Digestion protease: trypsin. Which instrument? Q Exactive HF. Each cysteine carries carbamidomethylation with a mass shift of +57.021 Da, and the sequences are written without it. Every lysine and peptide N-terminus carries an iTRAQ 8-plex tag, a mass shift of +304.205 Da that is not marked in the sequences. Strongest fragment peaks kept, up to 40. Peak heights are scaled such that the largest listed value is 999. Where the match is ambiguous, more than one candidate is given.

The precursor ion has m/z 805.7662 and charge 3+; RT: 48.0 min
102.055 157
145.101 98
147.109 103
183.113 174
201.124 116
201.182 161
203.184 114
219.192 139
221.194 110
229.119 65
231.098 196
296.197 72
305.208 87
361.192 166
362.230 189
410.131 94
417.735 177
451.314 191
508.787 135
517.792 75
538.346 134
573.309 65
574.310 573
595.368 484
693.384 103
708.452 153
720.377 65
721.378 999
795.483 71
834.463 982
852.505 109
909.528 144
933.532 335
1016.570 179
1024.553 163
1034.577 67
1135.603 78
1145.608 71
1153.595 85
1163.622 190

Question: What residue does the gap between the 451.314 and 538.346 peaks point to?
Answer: The two peaks differ by 87.032; this matches serine (S), residue mass 87.032.

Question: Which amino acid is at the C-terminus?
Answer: Lysine [K].

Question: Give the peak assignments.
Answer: 451.314 (y1 +K), 538.346 (y2 +S), 595.368 (y3 +G), 708.452 (y4 +L), 795.483 (y5 +S), 852.505 (y6 +G), 909.528 (y7 +G), 1024.553 (y8 +N(deam)), 1153.595 (y9 +E), 362.230 (b1 +G), 574.310 (b3 +PD), 721.378 (b4 +F), 834.463 (b5 +L), 933.532 (b6 +V), 1034.577 (b7 +T), 1163.622 (b8 +E), 1016.570 (b7-18), 1145.608 (b8-18), 693.384 (a4), 183.113 (int VT-18), 201.124 (int VT), 229.119 (int EV), 231.098 (int TE), 102.055 (immonium E), 305.208 (whole tag)

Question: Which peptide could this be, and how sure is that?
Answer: GPDFLVTEVEN(deam)GGSLGSK
Match confidence: 0.99

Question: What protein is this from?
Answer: Pyruvate kinase (PKM, A0A452ET82), residues 189 to 206.

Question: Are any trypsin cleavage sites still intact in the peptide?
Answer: None were missed.